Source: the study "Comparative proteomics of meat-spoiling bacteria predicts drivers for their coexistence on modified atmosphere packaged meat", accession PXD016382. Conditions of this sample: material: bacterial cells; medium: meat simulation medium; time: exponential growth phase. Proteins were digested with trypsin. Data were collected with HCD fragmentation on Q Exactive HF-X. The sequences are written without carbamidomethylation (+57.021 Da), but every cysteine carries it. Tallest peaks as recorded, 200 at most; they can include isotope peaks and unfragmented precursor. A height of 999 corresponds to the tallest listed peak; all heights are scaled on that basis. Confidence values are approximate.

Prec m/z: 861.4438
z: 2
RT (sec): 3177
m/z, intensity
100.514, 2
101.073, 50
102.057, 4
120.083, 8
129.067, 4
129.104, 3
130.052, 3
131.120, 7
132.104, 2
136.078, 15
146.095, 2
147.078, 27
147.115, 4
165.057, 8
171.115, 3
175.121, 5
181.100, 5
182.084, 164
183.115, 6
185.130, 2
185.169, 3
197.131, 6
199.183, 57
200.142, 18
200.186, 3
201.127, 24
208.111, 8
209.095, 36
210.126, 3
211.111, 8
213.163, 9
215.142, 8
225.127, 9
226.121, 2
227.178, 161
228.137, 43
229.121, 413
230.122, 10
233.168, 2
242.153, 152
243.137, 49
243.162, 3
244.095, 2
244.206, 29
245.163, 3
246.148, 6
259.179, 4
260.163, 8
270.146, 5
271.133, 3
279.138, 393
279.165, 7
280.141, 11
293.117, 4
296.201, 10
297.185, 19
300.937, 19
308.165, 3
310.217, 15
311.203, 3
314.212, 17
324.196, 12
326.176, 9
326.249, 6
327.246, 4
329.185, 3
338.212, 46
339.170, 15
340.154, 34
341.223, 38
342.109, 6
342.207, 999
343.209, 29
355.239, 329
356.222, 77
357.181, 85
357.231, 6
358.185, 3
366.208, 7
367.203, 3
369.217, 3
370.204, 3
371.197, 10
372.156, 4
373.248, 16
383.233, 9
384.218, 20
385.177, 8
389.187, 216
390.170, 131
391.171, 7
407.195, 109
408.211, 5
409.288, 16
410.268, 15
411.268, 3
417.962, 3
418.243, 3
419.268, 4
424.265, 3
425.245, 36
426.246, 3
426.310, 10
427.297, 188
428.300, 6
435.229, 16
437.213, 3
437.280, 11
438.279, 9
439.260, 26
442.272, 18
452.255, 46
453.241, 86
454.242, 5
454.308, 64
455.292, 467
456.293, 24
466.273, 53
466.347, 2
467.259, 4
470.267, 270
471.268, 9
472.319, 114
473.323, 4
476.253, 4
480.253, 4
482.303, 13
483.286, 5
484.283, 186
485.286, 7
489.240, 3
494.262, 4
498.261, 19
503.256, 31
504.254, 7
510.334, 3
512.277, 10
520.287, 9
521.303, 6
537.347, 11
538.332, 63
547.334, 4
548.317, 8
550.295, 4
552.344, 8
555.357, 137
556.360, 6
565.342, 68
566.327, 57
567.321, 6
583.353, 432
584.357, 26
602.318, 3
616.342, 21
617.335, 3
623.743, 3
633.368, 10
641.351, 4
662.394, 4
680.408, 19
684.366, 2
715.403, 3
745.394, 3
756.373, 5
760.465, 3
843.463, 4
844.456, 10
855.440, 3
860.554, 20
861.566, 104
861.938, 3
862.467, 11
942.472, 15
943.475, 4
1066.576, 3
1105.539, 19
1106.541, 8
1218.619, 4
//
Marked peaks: nothing assigned
Suggested sequence: unidentified